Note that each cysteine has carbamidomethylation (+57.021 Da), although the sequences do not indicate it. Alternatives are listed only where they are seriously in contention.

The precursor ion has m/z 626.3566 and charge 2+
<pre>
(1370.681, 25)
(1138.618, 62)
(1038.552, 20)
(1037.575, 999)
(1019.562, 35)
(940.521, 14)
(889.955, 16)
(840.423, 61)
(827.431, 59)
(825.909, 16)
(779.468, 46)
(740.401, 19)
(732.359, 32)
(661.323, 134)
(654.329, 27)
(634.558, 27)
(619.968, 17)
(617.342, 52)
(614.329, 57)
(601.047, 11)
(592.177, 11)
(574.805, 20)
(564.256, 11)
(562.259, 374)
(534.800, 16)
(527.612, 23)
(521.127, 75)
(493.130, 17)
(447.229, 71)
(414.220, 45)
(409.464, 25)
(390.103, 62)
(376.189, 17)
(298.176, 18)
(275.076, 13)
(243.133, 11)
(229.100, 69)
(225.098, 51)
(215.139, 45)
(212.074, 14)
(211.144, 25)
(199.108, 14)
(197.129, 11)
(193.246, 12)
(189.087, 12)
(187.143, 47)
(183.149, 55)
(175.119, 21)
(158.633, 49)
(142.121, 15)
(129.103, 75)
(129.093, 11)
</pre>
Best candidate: LTPLSHEVISR, 0.99
Chemical formula: C55H94N16O17; Neutral mass: 1250.699 Da; Order taken from the database: H6-S10
Assigned peaks: {"175.119": "y1", "183.149": "internal-PL-CO", "187.143": "a2", "197.129": "b2-H2O", "199.108": "internal-TP", "211.144": "internal-PL", "215.139": "b2", "225.098": "internal-SH", "298.176": "internal-PLS", "414.220": "y7 2+", "617.342": "prec-H2O 2+", "740.401": "y6", "827.431": "y7", "940.521": "y8", "1019.562": "y9-H2O", "1037.575": "y9", "1138.618": "y10"}

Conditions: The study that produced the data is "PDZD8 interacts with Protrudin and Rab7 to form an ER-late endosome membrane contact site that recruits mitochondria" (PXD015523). Taxonomy: Homo sapiens. The study identifies interaction partners of the ER protein PDZD8 and of Protrudin (ZFYVE27) to characterise an ER–late endosome membrane contact site. Endogenous proteins were immunoprecipitated from crosslinked HCT116 cells with anti-PDZD8 or anti-Protrudin antibodies, or without antibody as control, in three biological replicates each, and analysed by label-free mass spectrometry. Enzymatic digestion was performed using trypsin. For these measurements the instrument was Q Exactive Plus. The peak lists were processed by MaxQuant, which moves fragments of known charge to their 1+ m/z.